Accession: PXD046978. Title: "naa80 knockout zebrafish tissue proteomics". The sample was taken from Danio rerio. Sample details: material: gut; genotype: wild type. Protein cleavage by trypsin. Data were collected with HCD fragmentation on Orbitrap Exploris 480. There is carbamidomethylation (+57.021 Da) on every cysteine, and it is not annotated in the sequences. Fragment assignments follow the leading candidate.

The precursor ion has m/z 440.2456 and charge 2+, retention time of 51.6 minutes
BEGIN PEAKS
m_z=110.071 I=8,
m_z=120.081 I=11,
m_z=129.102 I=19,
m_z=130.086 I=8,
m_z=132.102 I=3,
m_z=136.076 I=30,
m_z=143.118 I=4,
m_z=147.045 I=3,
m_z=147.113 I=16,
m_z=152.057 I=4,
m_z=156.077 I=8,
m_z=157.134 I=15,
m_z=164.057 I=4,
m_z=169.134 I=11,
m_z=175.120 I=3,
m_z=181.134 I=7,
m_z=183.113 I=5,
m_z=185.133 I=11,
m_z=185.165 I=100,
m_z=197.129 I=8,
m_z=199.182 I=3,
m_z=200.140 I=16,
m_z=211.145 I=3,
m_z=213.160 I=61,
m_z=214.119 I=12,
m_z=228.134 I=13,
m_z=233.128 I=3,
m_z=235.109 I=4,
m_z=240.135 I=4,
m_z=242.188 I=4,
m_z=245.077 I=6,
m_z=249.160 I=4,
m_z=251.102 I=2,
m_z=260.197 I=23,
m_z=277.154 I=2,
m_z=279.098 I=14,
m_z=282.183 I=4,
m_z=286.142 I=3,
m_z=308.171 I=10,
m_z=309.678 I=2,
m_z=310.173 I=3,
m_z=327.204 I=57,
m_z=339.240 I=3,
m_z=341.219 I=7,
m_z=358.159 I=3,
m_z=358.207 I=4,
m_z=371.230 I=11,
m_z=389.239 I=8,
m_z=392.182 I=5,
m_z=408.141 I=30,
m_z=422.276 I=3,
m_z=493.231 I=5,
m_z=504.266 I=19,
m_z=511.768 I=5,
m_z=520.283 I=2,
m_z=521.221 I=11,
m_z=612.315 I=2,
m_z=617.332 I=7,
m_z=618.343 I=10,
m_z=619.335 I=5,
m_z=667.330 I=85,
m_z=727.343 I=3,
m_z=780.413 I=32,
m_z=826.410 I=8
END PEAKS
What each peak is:
y1+ 147.11
y2+ 260.20
y3+ 389.24
y4+ 504.27
y5+ 667.33
y6+ 780.41
b2+ 213.16
y1-H2O+ 129.10
y1-NH3+ 130.09
y2-H2O+ 242.19
y3-H2O+ 371.23
a2+ 185.17
internal DE 245.08
internal LY-CO 249.16
internal YD-CO 251.10
internal LY 277.15
internal YD 279.10
internal DEL 358.16
internal LYD 392.18
internal YDE 408.14
internal LYDE 521.22
imm(Y) 136.08
What it could be: {"VLYDELK": "50%", "VLYDEIK": "50%"}
I/L variants: identical fragment masses.